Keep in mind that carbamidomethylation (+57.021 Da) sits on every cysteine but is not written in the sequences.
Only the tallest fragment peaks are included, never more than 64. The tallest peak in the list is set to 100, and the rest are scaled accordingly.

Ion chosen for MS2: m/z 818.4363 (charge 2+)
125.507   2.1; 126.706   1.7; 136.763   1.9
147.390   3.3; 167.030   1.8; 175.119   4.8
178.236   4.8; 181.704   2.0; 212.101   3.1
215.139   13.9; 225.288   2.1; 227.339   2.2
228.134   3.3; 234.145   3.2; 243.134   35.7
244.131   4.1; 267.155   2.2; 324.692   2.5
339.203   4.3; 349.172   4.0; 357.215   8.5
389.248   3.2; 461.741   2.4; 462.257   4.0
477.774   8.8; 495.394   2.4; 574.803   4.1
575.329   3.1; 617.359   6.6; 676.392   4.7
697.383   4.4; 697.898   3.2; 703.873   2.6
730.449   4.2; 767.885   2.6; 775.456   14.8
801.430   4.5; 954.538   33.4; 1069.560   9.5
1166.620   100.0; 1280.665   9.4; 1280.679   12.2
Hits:
1. LEINPDHSIVETLR: 99%
Mods: none
Calculated mass: 1634.8628 Da
Precursor error: -2.9 ppm
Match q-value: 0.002
Specificity: one end was not made by the enzyme
Residues the ladder does not order: L1-E2, H7-S8, V10-E11, T12-L13
Annotation: 175.119 y1; 215.139 a2; 228.134 IN internal; 243.134 b2; 389.248 y3; 477.774 y8(2+); 574.803 y10-18(2+); 617.359 y5; 697.383 y12(2+); 730.449 y6; 954.538 y8; 1069.560 y9; 1166.620 y10; 1280.665 y11

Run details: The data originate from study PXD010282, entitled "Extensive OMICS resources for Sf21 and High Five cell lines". The study covers Spodoptera frugiperda and Trichoplusia ni. Sample details: strain: High Five; material: cells; extract: tryptic peptides, high pH reversed-phase prefractionated; method: MaxQuant Andromeda peak list, HCD FTMS. The proteins were cleaved with trypsin. Fragments with a clear isotope pattern were recalculated as singly charged ions.